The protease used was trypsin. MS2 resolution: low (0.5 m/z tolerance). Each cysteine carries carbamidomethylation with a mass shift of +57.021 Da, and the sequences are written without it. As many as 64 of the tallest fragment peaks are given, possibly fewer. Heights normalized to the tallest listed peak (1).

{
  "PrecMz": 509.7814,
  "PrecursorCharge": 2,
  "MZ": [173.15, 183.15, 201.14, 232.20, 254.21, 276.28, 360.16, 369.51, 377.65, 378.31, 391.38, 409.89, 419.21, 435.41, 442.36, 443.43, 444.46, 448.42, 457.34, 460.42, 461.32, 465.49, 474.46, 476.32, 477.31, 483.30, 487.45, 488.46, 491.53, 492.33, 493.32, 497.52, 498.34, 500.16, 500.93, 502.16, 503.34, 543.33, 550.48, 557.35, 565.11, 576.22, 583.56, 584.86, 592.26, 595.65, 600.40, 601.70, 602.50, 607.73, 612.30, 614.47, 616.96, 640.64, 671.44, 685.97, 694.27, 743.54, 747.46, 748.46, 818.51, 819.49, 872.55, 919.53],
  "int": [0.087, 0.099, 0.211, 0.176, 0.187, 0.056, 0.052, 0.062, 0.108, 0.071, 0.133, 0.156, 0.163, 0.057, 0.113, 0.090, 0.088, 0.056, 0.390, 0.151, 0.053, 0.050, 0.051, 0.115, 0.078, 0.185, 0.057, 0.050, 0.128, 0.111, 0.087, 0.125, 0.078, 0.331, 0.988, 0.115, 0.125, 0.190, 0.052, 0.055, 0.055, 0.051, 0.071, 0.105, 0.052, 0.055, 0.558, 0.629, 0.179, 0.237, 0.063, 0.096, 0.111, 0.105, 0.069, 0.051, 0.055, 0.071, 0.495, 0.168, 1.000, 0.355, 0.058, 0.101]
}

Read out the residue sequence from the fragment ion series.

The precursor m/z of 509.7814 at charge 2+ translates to a neutral mass of 1017.548 Da.

y ions in order from the C-terminus, measured from water plus a proton (19.018):
y2 276.28: +257.26 = a gap consistent with A + W, or C(+57.02) + P, or E + K/Q, or R + T
y? 543.33: +267.05 = a stretch that the mass alone does not identify
y? 600.40: +57.07 = G
y? 747.46: +147.06 = F
y? 818.51: +71.05 = A
y? 919.53: +101.02 = T
Gap between the last y ion and the whole peptide (MH+): 99.03 = V

b series (read from the N-terminus; start 1.007, a proton):
b2 201.14: +200.13 = a gap consistent with A + E, or L/I + S, or T + V
b4 419.21: +218.07 = a gap consistent with A + F, or A + M(+15.99), or M + S
b5 476.32: +57.11 = G
b? 743.54: +267.22 = a stretch that the mass alone does not identify
b? 872.55: +129.01 = E
The gap from the last b ion to the whole peptide (MH+, less water) is 127.99, which corresponds to K/Q

Partial sequence: VTAFG<267.22>E(K/Q).

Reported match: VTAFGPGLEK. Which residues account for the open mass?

Gap 267.22 -> PGL (267.158)
Calculated mass 1017.549 Da; observed 1017.548 Da.

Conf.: almost certain
Peak annotations:
m/z 276.28: y_2
m/z 543.33: y_5
m/z 600.40: y_6
m/z 747.46: y_7
m/z 818.51: y_8
m/z 409.89: y_8++
m/z 919.53: y_9
m/z 460.42: y_9++
m/z 201.14: b_2
m/z 419.21: b_4
m/z 476.32: b_5
m/z 743.54: b_8
m/z 872.55: b_9
m/z 183.15: b_2-H2O
m/z 254.21: b_3-H2O
m/z 612.30: b_7-H2O
m/z 173.15: a_2
m/z 391.38: a_4
m/z 500.93: precursor-H2O++
m/z 748.46: y_7 13C
m/z 819.49: y_8 13C